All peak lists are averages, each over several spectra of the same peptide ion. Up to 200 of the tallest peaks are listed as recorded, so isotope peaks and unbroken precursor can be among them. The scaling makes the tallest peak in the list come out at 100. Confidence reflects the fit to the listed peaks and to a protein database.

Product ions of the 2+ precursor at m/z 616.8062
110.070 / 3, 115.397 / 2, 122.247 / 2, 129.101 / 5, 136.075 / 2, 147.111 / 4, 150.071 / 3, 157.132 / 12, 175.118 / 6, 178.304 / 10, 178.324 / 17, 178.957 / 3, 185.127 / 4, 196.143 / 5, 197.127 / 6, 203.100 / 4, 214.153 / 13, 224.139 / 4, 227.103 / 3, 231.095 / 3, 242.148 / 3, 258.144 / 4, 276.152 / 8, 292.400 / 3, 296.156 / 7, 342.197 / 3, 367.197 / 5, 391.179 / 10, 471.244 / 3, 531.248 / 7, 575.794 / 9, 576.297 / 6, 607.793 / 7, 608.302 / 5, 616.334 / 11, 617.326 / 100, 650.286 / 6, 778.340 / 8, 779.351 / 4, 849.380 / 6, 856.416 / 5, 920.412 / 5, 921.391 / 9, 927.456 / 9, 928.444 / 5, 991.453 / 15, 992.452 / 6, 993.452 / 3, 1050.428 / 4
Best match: QIAAAQQEM(+15.99)AR (prob. 0.99)
Matched intensity: 32% | Backbone bonds with an ion: 6 of 10 | Protein match: Protein TraG (traG, P33790) | Position in protein: 524-534 | Residues whose order the peaks leave open: Q1-I2, Q7-A10
Ions assigned: 175.12 is y1, 214.15 is a2, 224.14 is b2-H2O, 242.15 is b2, 296.16 is b3-NH3, 367.20 is b4-NH3, 607.79 is precursor-H2O²⁺, 608.30 is precursor-H2O²⁺ 13C, 650.29 is y5, 778.34 is y6, 779.35 is y6 13C, 849.38 is y7, 856.42 is y8-CH4SO, 920.41 is y8, 927.46 is y9-CH4SO, 928.44 is y9-CH4SO 13C, 991.45 is y9, 992.45 is y9 13C, 993.45 is y9 13C2

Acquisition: Organism of origin: Escherichia coli. Fragmentation mode: HCD.